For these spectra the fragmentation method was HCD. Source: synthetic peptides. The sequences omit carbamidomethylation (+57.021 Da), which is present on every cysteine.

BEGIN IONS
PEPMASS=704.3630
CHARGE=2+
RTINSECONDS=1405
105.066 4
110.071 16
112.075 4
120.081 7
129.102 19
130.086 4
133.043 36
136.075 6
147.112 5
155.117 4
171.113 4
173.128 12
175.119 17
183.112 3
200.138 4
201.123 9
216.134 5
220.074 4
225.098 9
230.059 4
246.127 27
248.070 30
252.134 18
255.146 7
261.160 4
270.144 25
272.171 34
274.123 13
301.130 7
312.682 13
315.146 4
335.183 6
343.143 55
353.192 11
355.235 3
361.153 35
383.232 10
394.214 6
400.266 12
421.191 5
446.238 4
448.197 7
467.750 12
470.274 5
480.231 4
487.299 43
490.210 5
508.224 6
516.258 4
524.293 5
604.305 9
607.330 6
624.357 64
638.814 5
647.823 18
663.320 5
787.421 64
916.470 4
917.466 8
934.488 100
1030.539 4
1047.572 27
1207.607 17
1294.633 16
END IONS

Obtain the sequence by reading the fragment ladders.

With m/z 704.3630 and charge 2+, the precursor has a neutral mass of 1406.711 Da.

y ladder, starting at 19.018 for water plus a proton, read from the C-terminus:
y1 175.119: +156.101 = R
y2 272.171: +97.052 = P
y3 400.266: +128.095 = K
y4 487.299: +87.033 = S
y5 624.357: +137.058 = H
y6 787.421: +163.064 = Y
y7 934.488: +147.067 = F
y8 1047.572: +113.084 = L/I
y9 1207.607: +160.035 = C(+57.02)
y10 1294.633: +87.026 = S
MH+ exceeds the last y ion by 113.09, corresponding to L/I

The b-ion series, read from the N-terminus, with a start of 1.007 (one proton):
b2 201.123: +200.116 = a gap, perhaps L/I + S, or T + V
b3 361.153: +160.030 = C(+57.02)

The peptide in the match is ISCIFYHSKPR, at 1406.713 Da by calculation. The masses do not tell L from I, so that choice is not read from the ladders.

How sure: very strong
Explained peaks: y7 (934.488), y5 (624.357), y6 (787.421), b3-H2O (343.143), y4 (487.299), imm. C(cam) (133.043), b3 (361.153), y2 (272.171), int(SC) (248.070), int(CI-CO) (246.127), y8 (1047.572), y10 2+ (647.823), y1 (175.119), y9 (1207.607), imm. H (110.071), y10 (1294.633), y5 2+ (312.682), int(CI) (274.123), y7 2+ (467.750), a2 (173.128), y3 (400.266), int(HSK) (353.192), b2 (201.123), int(HS) (225.098), y9 2+ (604.305), y7-NH3 (917.466), int(FYH) (448.197), y2-NH3 (255.146), imm. F (120.081), int(YH) (301.130), y5-NH3 (607.330), int(SCIF) (508.224), imm. Y (136.075), y6 2+ (394.214), int(HSK-H2O) (335.183), int(CIF) (421.191), int(SK) (216.134), y8 2+ (524.293), y4-NH3 (470.274), y10-H2O 2+ (638.814), int(IF) (261.160), y7-H2O (916.470), y8-NH3 (1030.539), int(SC-CO) (220.074), int(SC-H2O) (230.059), int(YHSK) (516.258), b2-H2O (183.112)